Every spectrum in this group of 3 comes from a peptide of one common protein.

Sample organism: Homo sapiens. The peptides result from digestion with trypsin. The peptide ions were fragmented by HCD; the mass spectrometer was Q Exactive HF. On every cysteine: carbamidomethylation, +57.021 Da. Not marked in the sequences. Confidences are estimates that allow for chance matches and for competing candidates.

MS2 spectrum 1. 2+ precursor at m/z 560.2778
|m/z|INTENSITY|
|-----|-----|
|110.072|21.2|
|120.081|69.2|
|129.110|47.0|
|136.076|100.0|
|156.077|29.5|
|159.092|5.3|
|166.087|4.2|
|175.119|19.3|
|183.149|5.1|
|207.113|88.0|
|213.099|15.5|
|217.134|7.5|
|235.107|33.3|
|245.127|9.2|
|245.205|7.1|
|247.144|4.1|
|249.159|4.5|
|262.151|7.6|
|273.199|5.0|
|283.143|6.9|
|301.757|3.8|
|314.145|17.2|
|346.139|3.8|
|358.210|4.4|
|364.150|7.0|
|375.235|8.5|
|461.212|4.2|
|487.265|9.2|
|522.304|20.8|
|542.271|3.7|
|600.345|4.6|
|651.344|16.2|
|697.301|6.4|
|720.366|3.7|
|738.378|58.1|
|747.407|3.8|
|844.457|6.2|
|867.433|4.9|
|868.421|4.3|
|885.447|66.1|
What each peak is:
  120.081 imm. F
  136.076 imm. Y
  175.119 y(1)
  207.113 a(2)
  235.107 b(2)
  245.127 y(2)-NH3
  262.151 y(2)
  346.139 internal FSE-H2O
  358.210 y(3)-NH3
  364.150 internal FSE
  375.235 y(3)
  522.304 y(4)
  651.344 y(5)
  720.366 y(6)-H2O
  738.378 y(6)
  867.433 y(7)-H2O
  868.421 y(7)-NH3
  885.447 y(7)
Sequences that fit:
* AYFSEFLSR - 99%

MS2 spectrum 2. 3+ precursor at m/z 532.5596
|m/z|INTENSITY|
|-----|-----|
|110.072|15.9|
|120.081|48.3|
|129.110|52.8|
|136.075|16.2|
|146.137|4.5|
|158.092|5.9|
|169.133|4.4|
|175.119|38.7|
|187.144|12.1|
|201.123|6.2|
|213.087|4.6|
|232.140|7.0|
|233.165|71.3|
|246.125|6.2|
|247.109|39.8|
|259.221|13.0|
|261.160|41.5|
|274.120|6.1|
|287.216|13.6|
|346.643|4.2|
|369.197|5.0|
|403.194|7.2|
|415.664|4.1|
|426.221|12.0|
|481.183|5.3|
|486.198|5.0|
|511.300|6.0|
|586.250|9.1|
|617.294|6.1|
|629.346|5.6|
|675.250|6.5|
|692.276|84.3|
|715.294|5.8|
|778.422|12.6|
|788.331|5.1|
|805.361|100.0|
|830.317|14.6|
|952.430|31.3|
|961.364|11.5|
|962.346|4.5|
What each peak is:
  110.072 imm. H
  136.075 imm. Y
  158.092 y(1)-NH3
  175.119 y(1)
  232.140 y(2)
  274.120 b(2)-H2O
  369.197 y(3)
  415.664 y(7)++
  426.221 y(4)
  481.183 y(8)++
  586.250 y(5)
  617.294 b(5)-H2O
  715.294 y(6)
  830.317 y(7)
  961.364 y(8)
Sequences that fit:
* QYETIMDECGHGR - 99%

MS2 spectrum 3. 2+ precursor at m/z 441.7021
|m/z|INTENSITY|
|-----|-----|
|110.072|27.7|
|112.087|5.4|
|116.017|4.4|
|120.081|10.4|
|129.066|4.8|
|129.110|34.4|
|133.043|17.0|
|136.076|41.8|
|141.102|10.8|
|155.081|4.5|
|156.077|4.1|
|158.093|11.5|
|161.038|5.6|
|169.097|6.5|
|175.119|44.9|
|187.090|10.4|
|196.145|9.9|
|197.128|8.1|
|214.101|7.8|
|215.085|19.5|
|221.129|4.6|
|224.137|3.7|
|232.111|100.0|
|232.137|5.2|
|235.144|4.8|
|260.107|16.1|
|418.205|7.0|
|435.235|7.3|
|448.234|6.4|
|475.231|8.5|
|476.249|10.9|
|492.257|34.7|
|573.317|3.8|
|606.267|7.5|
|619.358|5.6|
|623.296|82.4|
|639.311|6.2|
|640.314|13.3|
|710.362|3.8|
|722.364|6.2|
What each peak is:
  112.087 imm. R-NH3
  133.043 a(1)
  136.076 imm. Y
  155.081 internal GP
  158.093 y(1)-NH3
  175.119 y(1)
  232.111 a(2)
  260.107 b(2)
  418.205 y(3)-NH3
  435.235 y(3)
  475.231 y(4)-NH3
  492.257 y(4)
  606.267 y(5)-NH3
  623.296 y(5)
  722.364 y(6)
Sequences that fit:
* CVMGPYR - 99%

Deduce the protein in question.
Synaptic vesicle glycoprotein 2B (SV2B, Q7L1I2).

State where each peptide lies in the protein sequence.
QYETIMDECGHGR (94-106), AYFSEFLSR (221-229), CVMGPYR (381-387).

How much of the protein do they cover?
The covered part amounts to 29 of 683 residues (4%).